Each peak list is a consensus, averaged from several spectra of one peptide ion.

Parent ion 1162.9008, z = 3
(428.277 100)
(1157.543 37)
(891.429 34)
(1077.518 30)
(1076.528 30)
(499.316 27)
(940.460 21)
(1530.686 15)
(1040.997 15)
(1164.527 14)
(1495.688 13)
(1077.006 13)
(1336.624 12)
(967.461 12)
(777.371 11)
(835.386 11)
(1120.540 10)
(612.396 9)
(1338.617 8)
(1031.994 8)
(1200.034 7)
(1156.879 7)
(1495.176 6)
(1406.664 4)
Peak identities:
mz,ion
428.277,y4
499.316,y5
612.396,y6
1406.664,y13
967.461,y18(2+)
777.371,b14(2+)
940.460,b17(2+)
1040.997,b19(2+)
1076.528,b20(2+)
1200.034,b22(2+)
1031.994,b19-H2O(2+)
1156.879,precursor-H2O(3+)
Peptide call: FVVGVNEDKYTSDVNIVSNASC[+57.0215]TTNC[+57.0215]LAPLAK (90%)
Elemental formula: C149H240N40O52S2
Order not fixed by the main ion series: F1-V14, N15-V17, S18-N19, S21-C22, T23-C26, P29-K32

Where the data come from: Sample organism: Zea mays. MS/MS fragmentation: CID.